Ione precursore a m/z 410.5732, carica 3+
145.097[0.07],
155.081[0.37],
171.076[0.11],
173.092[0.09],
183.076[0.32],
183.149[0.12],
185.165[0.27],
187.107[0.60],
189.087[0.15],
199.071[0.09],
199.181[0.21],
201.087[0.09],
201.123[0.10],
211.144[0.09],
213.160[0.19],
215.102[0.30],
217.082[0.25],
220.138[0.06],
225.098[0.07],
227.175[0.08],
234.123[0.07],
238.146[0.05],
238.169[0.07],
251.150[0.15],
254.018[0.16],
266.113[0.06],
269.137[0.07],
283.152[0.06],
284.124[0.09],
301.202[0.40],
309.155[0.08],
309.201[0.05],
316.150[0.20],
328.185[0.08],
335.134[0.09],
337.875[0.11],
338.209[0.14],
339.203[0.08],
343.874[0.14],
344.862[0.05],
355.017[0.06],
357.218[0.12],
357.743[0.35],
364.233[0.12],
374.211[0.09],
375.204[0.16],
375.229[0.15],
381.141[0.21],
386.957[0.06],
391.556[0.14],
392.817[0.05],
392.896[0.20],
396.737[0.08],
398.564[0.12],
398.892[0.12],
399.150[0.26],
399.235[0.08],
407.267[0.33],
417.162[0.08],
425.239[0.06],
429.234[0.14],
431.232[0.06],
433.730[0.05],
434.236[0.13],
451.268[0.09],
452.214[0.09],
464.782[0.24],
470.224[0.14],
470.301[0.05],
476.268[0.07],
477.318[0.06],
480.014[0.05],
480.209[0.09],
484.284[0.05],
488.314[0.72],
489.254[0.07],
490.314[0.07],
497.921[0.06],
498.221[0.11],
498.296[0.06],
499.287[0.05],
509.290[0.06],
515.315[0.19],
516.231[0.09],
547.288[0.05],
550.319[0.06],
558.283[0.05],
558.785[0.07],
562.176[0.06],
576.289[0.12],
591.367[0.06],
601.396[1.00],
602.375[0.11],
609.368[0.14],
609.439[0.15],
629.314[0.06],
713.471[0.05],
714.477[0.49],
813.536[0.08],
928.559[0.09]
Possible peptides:
  EATDVIIIHSK(+4), 0.99
Chemical formula: C54H88[2H]4N14O18 | Error: +1.0 ppm | Intensity explained: 38% | Cleavages seen: 7 of 10 | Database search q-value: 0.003 | Protein match: Aminopeptidase N (ANPEP, P15144) | Protein's organism: Homo sapiens | Precursor neutral mass: 1228.698 Da | Order not shown by the fragments: E1-A2, T3-D4, S10-K11
Matched peaks: 173.092 a2; 183.076 b2-H2O; 201.087 b2; 238.169 y2; 284.124 b3-H2O; 301.202 y5++; 316.150 internal TDV; 328.185 internal DVI; 357.218 y3-H2O; 357.743 y6++; 364.233 internal IIH; 375.229 y3; 399.150 b4-H2O; 417.162 b4; 429.234 internal TDVI; 451.268 internal IIHS; 470.301 y4-H2O; 477.318 internal IIIH; 488.314 y4; 498.221 b5-H2O; 515.315 y9++; 516.231 b5; 601.396 y5; 629.314 b6; 714.477 y6

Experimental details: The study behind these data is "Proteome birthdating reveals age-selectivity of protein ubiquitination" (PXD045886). Sampled organism(s): Homo sapiens. The sample: treatment: vehicle (DMSO). Protease used: trypsin. The measurements used Orbitrap Fusion Lumos as the mass spectrometer and HCD for fragmentation.